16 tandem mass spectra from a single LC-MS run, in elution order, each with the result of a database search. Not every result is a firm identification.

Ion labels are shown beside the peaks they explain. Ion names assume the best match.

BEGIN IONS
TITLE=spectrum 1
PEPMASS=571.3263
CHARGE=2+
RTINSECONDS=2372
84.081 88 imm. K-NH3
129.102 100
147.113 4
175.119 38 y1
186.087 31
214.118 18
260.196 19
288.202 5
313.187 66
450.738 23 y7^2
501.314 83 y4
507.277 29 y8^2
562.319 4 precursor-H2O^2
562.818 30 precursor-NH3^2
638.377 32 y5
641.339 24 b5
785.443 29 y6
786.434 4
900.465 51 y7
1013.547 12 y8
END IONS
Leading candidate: KLDFHPTKR, 99%
Calculated monoisotopic mass: 1140.6404 Da | Protein match: Helicase HerA central domain-containing protein (PP_4448, Q88EL4) | Residues: 322-330 | Observed mass: 1140.638 Da

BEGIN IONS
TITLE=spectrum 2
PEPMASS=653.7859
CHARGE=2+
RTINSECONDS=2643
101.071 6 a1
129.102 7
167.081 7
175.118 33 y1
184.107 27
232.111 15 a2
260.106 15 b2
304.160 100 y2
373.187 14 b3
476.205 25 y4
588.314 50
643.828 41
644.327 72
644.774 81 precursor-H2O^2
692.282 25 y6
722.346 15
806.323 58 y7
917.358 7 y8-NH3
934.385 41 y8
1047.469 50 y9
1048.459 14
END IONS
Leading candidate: QMLQNSEGDER, 99%
Calculated monoisotopic mass: 1305.5619 Da | Protein match: DNA helicase RecQ (recQ, Q88EE9) | Residues: 342-352 | Observed mass: 1305.557 Da

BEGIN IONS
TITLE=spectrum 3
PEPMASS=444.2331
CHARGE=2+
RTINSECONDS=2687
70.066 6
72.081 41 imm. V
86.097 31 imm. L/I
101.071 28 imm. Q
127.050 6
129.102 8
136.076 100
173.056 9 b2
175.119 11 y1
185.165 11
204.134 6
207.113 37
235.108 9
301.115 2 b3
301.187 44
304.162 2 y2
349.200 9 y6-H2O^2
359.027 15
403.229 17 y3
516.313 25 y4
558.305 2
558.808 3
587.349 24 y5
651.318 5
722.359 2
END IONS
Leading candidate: GDQALVER, 99%
Calculated monoisotopic mass: 886.4508 Da | Protein match: phosphomannomutase (cpsG, Q88LZ9) | Residues: 435-442 | Observed mass: 886.452 Da

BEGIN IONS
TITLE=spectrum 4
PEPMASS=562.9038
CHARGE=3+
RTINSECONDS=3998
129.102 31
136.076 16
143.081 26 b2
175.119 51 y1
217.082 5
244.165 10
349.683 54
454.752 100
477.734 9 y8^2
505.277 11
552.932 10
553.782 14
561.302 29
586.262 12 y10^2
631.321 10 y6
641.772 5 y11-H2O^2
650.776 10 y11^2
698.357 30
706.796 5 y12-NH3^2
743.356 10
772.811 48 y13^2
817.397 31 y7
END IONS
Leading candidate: AADEEGC(+57.02)HWDNGAVR, 99%
Calculated monoisotopic mass: 1685.6852 Da | Protein match: 3-methylmercaptopropionyl-CoA dehydrogenase (PP_0370, Q88QW4) | Residues: 61-75 | Observed mass: 1685.690 Da

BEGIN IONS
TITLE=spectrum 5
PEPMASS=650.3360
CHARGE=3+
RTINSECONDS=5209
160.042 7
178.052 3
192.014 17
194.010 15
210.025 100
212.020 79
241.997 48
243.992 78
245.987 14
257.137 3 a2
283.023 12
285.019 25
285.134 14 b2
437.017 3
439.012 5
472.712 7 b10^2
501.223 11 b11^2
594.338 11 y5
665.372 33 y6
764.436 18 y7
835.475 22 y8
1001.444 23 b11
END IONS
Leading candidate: HFVSSSGGNAGLAVAYAGRK, 90%
Calculated monoisotopic mass: 1947.9915 Da | Protein match: L-serine ammonia-lyase (PP_2930, Q88IR9) | Residues: 55-74 | Observed mass: 1947.986 Da

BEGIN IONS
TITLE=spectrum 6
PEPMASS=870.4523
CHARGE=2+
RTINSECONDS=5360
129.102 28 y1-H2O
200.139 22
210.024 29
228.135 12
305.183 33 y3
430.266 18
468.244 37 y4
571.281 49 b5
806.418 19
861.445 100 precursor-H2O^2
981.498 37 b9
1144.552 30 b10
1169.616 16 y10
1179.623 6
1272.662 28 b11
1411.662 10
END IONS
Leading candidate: EIGRDPELAYKYTGK, 90%
Calculated monoisotopic mass: 1738.8890 Da | Protein match: NADP-dependent malic enzyme (maeB, Q88CU5) | Residues: 48-62 | Observed mass: 1738.890 Da

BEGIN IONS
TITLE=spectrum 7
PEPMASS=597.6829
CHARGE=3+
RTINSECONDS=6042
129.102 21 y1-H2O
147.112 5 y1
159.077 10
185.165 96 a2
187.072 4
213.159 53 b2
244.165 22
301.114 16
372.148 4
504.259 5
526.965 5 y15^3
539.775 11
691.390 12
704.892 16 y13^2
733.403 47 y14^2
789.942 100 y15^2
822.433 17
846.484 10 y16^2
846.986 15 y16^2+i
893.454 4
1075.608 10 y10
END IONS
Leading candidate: VLLGPHVSEKATVLAEK, 90%
Calculated monoisotopic mass: 1790.0302 Da | Protein match: Large ribosomal subunit protein uL23 (rplW, Q88QN3) | Residues: 9-25 | Observed mass: 1790.027 Da

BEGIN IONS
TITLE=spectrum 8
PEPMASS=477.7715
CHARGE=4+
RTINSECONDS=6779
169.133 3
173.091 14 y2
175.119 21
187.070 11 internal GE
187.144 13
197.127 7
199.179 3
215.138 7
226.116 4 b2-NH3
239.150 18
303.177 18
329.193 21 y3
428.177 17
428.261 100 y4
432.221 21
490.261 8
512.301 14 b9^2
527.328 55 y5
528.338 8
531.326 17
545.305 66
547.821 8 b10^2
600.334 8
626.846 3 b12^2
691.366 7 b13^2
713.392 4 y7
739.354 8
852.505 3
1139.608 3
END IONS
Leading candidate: KNPSVIRDLATGEVVRPG, 90%
Calculated monoisotopic mass: 1907.0589 Da | Protein match: Threonylcarbamoyl-AMP synthase (tsaC, Q88RQ9) | Residues: 168-185 | Observed mass: 1907.057 Da

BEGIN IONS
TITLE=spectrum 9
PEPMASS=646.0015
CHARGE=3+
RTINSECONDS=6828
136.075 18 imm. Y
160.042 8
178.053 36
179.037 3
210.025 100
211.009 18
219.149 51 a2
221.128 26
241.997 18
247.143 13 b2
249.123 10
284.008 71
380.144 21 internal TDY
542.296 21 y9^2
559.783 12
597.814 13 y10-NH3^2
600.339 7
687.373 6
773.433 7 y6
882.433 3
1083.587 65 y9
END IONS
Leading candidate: VFTDYVQPNVQVDQKR, 60%
Observed mass: 1934.983 Da

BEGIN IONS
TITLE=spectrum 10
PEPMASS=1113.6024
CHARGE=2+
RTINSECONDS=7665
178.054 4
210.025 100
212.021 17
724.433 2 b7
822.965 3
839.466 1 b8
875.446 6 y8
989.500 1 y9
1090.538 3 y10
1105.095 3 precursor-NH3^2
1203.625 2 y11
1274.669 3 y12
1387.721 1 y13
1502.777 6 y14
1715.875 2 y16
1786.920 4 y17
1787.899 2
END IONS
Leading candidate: TPLKANVDLALTNPETSSVQK, 90%
Calculated monoisotopic mass: 2225.1903 Da | Protein match: Acetyl-coenzyme A synthetase 1 (acsA1, Q88EH6) | Residues: 196-216 | Observed mass: 2225.190 Da

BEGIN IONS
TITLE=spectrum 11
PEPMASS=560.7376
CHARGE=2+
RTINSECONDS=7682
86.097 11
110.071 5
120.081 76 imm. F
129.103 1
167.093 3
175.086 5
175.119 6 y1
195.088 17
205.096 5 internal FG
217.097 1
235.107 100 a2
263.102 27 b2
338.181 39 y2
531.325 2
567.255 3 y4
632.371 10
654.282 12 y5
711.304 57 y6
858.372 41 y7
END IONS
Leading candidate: DFFGSNDYR, 99%
Calculated monoisotopic mass: 1119.4621 Da | Protein match: DNA gyrase subunit B (gyrB, P13364) | Residues: 682-690 | Observed mass: 1119.461 Da

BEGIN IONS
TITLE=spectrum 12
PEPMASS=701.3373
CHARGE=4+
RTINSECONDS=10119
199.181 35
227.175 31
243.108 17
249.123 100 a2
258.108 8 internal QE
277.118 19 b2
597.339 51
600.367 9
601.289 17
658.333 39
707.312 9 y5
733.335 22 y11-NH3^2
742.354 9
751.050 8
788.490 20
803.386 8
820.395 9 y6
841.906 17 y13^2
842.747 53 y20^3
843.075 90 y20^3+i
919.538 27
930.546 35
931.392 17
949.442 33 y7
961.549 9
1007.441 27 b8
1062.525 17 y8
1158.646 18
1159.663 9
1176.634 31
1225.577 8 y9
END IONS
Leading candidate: FESTRQEELSLQEYLELC(+57.02)KEDR, 90%
Calculated monoisotopic mass: 2801.3178 Da | Protein match: Protein kinase (yeaG, Q88QU0) | Residues: 11-32 | Observed mass: 2801.320 Da

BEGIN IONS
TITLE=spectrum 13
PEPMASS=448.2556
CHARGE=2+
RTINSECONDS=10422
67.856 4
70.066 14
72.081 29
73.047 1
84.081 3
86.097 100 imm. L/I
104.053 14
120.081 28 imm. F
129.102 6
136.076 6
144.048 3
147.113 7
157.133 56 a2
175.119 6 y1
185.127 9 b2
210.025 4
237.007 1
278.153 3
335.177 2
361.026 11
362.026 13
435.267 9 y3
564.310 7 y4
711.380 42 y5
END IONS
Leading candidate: AIFEFIR, 95%
Calculated monoisotopic mass: 894.4963 Da | Protein match: LexA repressor 2 (lexA2, P59479) | Residues: 10-16 | Observed mass: 894.497 Da

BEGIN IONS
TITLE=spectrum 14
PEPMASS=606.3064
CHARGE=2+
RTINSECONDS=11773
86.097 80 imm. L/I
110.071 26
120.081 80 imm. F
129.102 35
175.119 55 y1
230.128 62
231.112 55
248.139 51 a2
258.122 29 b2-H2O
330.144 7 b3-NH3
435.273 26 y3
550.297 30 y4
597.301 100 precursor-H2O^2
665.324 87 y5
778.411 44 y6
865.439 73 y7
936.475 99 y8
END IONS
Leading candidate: QFASLDDFLR, 99%
Calculated monoisotopic mass: 1210.5982 Da | Protein match: Type I restriction enzyme EcoAI R protein (hsdR, Q88DS9) | Residues: 640-649 | Observed mass: 1210.598 Da

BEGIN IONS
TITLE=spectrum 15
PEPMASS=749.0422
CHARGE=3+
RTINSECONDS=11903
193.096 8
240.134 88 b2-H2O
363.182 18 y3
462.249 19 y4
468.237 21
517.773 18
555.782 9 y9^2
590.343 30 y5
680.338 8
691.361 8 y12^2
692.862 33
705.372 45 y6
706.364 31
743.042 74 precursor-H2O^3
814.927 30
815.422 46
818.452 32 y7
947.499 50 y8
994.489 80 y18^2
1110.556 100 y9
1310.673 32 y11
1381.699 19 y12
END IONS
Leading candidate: EKGSSFDIASIYELDKVMGR, 99%
Calculated monoisotopic mass: 2244.1096 Da | Protein match: ornithine decarboxylase (speC, Q88PI6) | Residues: 70-89 | Observed mass: 2244.105 Da

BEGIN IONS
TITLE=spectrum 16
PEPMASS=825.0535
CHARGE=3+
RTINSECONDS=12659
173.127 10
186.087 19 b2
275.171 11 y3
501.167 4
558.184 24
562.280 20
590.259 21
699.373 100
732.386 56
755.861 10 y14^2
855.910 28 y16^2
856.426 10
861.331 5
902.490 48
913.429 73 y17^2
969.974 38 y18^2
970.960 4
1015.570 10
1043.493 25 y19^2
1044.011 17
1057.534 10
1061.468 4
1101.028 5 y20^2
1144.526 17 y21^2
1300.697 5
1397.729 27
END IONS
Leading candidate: ANSDFIDSLYQSALDRTADDAGK, 90%
Calculated monoisotopic mass: 2472.1405 Da | Protein match: DUF4214 domain-containing protein (PP_1794, Q88LY2) | Residues: 418-440 | Observed mass: 2472.139 Da

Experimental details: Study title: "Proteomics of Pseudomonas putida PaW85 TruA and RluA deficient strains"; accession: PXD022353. Species sampled: Pseudomonas putida KT2440. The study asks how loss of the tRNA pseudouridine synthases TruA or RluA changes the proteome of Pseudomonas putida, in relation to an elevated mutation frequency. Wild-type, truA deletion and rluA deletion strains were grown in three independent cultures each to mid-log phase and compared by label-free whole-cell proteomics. Sample conditions: strain: PaW85 (KT2440 isogenic); material: whole cells; genotype: truA deletion; medium: M9 glucose + casamino acids; time: mid-log phase. For digestion, trypsin was used. The data come from LTQ Orbitrap XL.